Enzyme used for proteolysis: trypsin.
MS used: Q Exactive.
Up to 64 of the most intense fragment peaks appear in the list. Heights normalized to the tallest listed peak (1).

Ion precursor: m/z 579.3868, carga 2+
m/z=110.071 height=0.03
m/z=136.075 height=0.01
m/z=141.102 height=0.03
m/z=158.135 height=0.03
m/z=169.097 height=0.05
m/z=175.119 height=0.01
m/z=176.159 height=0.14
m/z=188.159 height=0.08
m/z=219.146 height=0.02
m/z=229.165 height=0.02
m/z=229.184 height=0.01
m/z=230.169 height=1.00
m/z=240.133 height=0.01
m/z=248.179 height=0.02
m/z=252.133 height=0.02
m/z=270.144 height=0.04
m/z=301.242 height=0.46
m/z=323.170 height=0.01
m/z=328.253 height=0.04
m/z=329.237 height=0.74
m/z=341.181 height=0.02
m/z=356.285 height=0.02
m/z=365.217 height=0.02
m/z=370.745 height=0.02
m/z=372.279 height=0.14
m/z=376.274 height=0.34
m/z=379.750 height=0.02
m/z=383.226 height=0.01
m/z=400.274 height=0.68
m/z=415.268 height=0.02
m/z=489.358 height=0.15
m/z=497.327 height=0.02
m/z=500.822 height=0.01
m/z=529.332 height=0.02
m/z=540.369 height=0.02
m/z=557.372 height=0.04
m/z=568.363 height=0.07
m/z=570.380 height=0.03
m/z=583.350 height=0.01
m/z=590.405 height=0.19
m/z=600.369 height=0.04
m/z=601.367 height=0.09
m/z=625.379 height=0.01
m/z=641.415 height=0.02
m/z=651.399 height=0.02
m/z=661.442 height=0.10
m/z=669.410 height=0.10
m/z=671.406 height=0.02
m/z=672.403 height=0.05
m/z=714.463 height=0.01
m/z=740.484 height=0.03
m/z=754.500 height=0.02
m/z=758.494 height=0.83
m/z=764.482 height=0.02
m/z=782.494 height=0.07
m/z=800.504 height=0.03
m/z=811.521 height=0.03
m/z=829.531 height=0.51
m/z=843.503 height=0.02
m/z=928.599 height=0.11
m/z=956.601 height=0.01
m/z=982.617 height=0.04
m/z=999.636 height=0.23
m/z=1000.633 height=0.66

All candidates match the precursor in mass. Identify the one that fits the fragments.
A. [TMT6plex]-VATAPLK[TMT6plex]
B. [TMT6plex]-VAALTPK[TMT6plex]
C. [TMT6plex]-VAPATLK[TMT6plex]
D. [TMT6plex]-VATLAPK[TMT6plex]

Best fit: C
How many b and y ions match? 10 for A, 8 for B, 14 for C and 8 for D.

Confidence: near certain, 99%
Assigned peaks: 376.274 [y1]; 489.358 [y2]; 590.405 [y3]; 661.442 [y4]; 758.494 [y5]; 379.750 [y5++]; 829.531 [y6]; 415.268 [y6++]; 329.237 [b1]; 400.274 [b2]; 497.327 [b3]; 568.363 [b4]; 669.410 [b5]; 782.494 [b6]; 740.484 [y5-H2O]; 370.745 [y5-H2O++]; 811.521 [y6-H2O]; 651.399 [b5-H2O]; 764.482 [b6-H2O]; 301.242 [a1]; 372.279 [a2]; 540.369 [a4]; 641.415 [a5]; 754.500 [a6]; 570.380 [precursor-H2O++]; 141.102 [internal-AP-CO]; 169.097 [internal-AP]; 240.133 [internal-APA]; 252.133 [internal-PAT-H2O]; 270.144 [internal-PAT]; 341.181 [internal-APAT]; 383.226 [internal-PATL]; 230.169 [cleaved tag]